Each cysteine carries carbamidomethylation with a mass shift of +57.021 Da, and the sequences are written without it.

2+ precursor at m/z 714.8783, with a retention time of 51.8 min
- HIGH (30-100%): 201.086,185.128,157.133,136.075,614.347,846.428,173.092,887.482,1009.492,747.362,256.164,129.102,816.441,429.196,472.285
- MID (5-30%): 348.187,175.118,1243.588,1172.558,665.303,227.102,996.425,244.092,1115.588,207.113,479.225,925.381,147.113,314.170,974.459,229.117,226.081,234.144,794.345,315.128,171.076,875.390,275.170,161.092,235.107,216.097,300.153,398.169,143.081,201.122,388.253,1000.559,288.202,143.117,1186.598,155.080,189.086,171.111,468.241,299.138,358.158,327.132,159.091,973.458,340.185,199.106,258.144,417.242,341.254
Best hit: AELDIATTPELQK, probability 99%
PTMs: none
Elemental formula: C62H105N15O23
Theoretical neutral mass: 1427.7508 Da
Mass error: -6.1 ppm
Explained intensity: 34%
Bonds covered: 9 of 12
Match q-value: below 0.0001
Observed mass: 1427.742 Da
What each peak is: y1-H2O = 129.102; y1 = 147.113; a2 = 173.092; b2 = 201.086; y2-NH3 = 258.144; y2 = 275.170; DIA internal = 300.153; b3 = 314.170; PEL internal = 340.185; ELD internal = 358.158; y3 = 388.253; b4 = 429.196; PELQ internal = 468.241; y5 = 614.347; y7 = 816.441; y8 = 887.482; y9 = 1000.559; y10 = 1115.588
Probable second peptide in the scan: STNEAMEWMNSK (2+, m/z 714.30): b2 = 189.086; y2 = 234.144; y3 = 348.187; y4 = 479.225; y5 = 665.303; y6 = 794.345; y7 = 925.381; y8 = 996.425

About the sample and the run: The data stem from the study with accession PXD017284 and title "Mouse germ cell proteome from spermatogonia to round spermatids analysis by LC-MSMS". organism=Mus musculus. Conditions of this sample: material: male germ cells; fraction: fraction 1. The enzyme used for digestion was trypsin. The peptide ions were fragmented by HCD; the mass spectrometer was Q Exactive HF.